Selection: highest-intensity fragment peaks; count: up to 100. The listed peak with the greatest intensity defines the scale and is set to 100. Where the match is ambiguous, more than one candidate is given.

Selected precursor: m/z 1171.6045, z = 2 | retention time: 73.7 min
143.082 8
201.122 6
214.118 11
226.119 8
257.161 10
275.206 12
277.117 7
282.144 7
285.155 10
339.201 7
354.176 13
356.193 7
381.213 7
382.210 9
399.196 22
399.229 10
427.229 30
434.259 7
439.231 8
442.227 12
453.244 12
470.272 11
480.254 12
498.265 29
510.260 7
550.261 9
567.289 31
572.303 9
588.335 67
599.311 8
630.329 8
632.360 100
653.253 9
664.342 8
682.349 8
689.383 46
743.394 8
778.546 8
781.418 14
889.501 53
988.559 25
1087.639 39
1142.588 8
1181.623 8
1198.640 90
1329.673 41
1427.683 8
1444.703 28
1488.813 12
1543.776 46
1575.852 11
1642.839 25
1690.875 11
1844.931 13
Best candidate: AAAAGGVTTVVDMPLNNQPTTVSK
Conf.: near certain, 99%
PTMs: none
Chemical formula: C99H168N28O35S
Calculated mass: 2341.1948 Da
Mass error: -0.1 ppm
Explained intensity: 56%
Cleavages seen: 13 of 23
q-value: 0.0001
Protein match: allantoinase (KK1_017493, A0A151T7B2)
Residues: 130-153
Organism: Cajanus cajan
Order not shown by the fragments: P14-Q18, P19-T20, T21-K24
Matched peaks: b2 = 143.08, internal-VT = 201.12, b3 = 214.12, internal-QP = 226.12, a4 = 257.16, b4 = 285.16, b6 = 399.20, y4 = 434.26, internal-PLNN = 439.23, a7 = 470.27, b7-H2O = 480.25, b7 = 498.27, internal-PLNNQ = 567.29, b8 = 599.31, y6 = 632.36, internal-PLNNQP = 664.34, b9-H2O = 682.35, y7-NH3 = 743.39, b10-H2O = 781.42, y11-NH3 = 1181.62, y11 = 1198.64, y12 = 1329.67, y13-NH3 = 1427.68, y13 = 1444.70, y14 = 1543.78, y15 = 1642.84, y17 = 1844.93

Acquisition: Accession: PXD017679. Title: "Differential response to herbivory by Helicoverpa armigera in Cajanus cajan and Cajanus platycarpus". This one is from Cajanus cajan. The sample: material: leaf. Digestion: trypsin. Run on Q Exactive HF.